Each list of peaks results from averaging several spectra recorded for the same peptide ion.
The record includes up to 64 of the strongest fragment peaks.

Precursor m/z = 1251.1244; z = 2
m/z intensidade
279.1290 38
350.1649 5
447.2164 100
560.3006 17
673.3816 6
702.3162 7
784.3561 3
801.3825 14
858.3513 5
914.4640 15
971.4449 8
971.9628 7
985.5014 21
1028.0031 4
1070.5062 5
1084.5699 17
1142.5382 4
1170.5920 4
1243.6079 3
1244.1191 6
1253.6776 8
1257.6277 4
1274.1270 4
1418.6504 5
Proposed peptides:
1. QC(+57.02)ITQAVLAVC(+57.02)SPGDEVLIPAPY [99%]
Modifications: carbamidomethylation on C2 and carbamidomethylation on C11; Calculated mass: 2500.2342 Da; Explained intensity: 81%; Cleavages seen: 12 of 22; Residues whose order the peaks leave open: Q1-A6, P13-V17, P22-Y23
Annotated peaks: y2 at 279.1290, y3 at 350.1649, y4 at 447.2164, y5 at 560.3006, y6 at 673.3816, y11 at 1170.5920, y12 at 1257.6277, b6 at 702.3162, b7 at 801.3825, b8 at 914.4640, b9 at 985.5014, b10 at 1084.5699, b7-NH3 at 784.3561

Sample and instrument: Source organism: Zea mays. Fragmented using CID.